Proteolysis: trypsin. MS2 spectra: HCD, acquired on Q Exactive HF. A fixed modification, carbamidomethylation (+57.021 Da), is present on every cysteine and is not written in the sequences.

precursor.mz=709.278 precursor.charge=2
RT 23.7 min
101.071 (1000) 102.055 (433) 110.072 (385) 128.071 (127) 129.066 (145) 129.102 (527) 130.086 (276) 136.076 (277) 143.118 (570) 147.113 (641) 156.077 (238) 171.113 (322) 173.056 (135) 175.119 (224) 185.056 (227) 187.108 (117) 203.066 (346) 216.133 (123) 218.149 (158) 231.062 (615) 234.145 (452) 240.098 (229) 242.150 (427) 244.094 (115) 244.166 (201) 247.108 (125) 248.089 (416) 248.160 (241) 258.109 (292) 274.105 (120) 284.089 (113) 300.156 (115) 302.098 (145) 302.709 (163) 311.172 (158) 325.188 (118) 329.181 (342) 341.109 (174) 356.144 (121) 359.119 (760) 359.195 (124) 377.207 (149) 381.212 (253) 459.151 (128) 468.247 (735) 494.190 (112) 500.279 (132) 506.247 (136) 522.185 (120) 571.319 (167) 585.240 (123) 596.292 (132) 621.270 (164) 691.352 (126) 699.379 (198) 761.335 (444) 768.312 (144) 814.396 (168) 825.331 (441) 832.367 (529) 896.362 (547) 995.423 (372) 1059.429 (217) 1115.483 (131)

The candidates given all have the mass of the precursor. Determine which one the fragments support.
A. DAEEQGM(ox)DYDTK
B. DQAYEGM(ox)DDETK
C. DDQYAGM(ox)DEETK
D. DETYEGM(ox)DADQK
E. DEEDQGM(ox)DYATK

Option C.

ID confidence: 99%
Fragment assignments: 101.071 (imm Q), 102.055 (imm E), 129.102 (y1-H2O), 130.086 (y1-NH3), 136.076 (imm Y), 147.113 (y1), 203.066 (a2), 231.062 (b2), 248.160 (y2), 341.109 (b3-H2O), 359.119 (b3), 359.195 (y3-H2O), 377.207 (y3), 494.190 (a4), 506.247 (y4), 522.185 (b4), 585.240 (y10-H2O++), 621.270 (y5), 761.335 (y7-CH4SO), 768.312 (y6), 825.331 (y7), 832.367 (y8-CH4SO), 896.362 (y8), 1059.429 (y9)